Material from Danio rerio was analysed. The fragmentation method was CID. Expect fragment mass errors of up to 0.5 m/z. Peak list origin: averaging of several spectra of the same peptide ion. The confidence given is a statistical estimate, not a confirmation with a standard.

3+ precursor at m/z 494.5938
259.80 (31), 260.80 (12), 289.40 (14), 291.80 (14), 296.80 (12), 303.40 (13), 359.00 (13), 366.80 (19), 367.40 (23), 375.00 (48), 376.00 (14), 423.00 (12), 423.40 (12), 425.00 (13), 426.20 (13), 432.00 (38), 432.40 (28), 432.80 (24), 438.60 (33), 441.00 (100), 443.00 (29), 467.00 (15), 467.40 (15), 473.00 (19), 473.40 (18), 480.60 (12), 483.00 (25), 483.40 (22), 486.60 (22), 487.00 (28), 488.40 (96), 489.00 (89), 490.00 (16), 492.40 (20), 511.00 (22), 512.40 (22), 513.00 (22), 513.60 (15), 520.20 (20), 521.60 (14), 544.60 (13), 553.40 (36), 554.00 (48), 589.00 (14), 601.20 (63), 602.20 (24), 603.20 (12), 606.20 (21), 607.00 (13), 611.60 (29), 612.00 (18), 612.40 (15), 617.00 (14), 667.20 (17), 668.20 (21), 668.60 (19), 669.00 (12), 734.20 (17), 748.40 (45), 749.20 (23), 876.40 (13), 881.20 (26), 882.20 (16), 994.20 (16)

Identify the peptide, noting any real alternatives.
  QGQEYKM[+15.9949]LLDIK (prob. 0.99)

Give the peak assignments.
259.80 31 y2+
260.80 12 ?
289.40 14 ?
291.80 14 ?
296.80 12 ?
303.40 13 ?
359.00 13 ?
366.80 19 ?
367.40 23 ?
375.00 48 y3+
376.00 14 y3+ M+1
423.00 12 ?
423.40 12 ?
425.00 13 b4-H2O+
426.20 13 ?
432.00 38 b7-H2O++
432.40 28 ?
432.80 24 ?
438.60 33 y7++
441.00 100 b7++
443.00 29 b4+
467.00 15 ?
467.40 15 ?
473.00 19 ?
473.40 18 ?
480.60 12 ?
483.00 25 ?
483.40 22 ?
486.60 22 ?
487.00 28 ?
488.40 96 ?
489.00 89 ?
490.00 16 ?
492.40 20 ?
511.00 22 ?
512.40 22 ?
513.00 22 ?
513.60 15 ?
520.20 20 y8++
521.60 14 ?
544.60 13 ?
553.40 36 ?
554.00 48 b9++
589.00 14 ?
601.20 63 y5+
602.20 24 y5+ M+1
603.20 12 ?
606.20 21 b5+
607.00 13 ?
611.60 29 b10++
612.00 18 ?
612.40 15 ?
617.00 14 ?
667.20 17 ?
668.20 21 b11++ or y11-H2O++
668.60 19 ?
669.00 12 ?
734.20 17 b6+
748.40 45 y6+
749.20 23 ?
876.40 13 y7+
881.20 26 b7+
882.20 16 b7+ M+1
994.20 16 b8+

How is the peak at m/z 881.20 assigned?
The peak at m/z 881.20 comes from b7+, that is, the first 7 residues (QGQEYKM), charge 1+.

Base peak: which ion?
Peak at m/z 441.00, assigned b7++: the first 7 residues (QGQEYKM), charge 2+.